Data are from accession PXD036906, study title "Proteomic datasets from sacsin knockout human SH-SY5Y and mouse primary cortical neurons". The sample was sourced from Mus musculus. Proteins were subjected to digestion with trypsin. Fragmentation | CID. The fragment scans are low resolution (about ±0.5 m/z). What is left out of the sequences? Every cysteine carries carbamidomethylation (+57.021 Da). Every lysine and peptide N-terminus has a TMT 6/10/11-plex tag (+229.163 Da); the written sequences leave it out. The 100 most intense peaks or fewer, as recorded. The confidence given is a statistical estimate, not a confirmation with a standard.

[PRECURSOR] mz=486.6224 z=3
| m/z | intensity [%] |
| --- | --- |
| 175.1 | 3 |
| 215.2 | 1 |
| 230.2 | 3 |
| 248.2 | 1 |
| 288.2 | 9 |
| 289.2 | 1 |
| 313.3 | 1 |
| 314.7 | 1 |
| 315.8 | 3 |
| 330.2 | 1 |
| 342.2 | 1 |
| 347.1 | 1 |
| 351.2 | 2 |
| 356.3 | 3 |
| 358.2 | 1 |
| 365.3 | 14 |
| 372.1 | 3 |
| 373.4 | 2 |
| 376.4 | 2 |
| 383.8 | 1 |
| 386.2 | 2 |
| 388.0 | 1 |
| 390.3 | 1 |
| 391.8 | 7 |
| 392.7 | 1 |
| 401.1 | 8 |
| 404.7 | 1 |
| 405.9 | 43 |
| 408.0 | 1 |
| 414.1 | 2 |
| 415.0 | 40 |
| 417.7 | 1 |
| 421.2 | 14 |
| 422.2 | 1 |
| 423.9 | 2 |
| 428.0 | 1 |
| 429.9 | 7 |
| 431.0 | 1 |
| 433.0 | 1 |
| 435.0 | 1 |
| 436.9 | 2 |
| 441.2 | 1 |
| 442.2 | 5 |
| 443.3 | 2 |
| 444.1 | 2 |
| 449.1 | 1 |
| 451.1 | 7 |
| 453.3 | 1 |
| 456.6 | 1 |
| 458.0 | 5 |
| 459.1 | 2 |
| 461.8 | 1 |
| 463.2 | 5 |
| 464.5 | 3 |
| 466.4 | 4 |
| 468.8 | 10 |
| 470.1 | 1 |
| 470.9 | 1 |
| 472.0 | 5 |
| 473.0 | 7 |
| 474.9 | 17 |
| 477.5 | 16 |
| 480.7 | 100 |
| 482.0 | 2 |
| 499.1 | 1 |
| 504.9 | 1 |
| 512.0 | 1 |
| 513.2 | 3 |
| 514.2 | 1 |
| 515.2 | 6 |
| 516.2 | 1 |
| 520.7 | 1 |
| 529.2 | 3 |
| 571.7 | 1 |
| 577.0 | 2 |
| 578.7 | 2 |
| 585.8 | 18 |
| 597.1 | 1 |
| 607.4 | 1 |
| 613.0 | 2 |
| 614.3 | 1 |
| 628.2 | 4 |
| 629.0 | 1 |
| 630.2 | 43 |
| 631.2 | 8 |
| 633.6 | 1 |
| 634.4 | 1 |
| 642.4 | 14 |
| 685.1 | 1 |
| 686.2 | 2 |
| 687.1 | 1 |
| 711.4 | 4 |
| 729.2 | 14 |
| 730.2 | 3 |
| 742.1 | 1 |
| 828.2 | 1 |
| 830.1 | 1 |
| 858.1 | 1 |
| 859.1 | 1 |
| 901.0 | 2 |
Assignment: AIVDTVDNLLR
Conf.: 0.85
Lower-ranked matches: AVVETVDNLLR 0.15
Different peptides fit this precursor.
Modifications: only the fixed ones
Elemental formula: C61[13C]4H113N16[15N]O20
Precursor mass error: +0.1 ppm
Bonds covered: 8 of 10
Neutral mass: 1456.845 Da
Order not fixed by the main ion series: A1-I2, T5-V6
Assigned peaks (best match): 480.7: precursor-H2O+++, 630.2: y5, 405.9: b6-H2O++, 415.0: b6++, 585.8: b9++, 642.4: b10++, 365.3: y6++ or b5++, 729.2: y6 or b5, 288.2: y2, 631.2: y5 isotope, 401.1: y3, 473.0: y8++, 515.2: y4, 463.2: b7-H2O++, 628.2: b4, 175.1: y1, 529.2: b8++, 513.2: b3, 315.8: y5++, 414.1: b2, 516.2: y4 isotope, 629.0: b4 isotope, 514.2: b3 isotope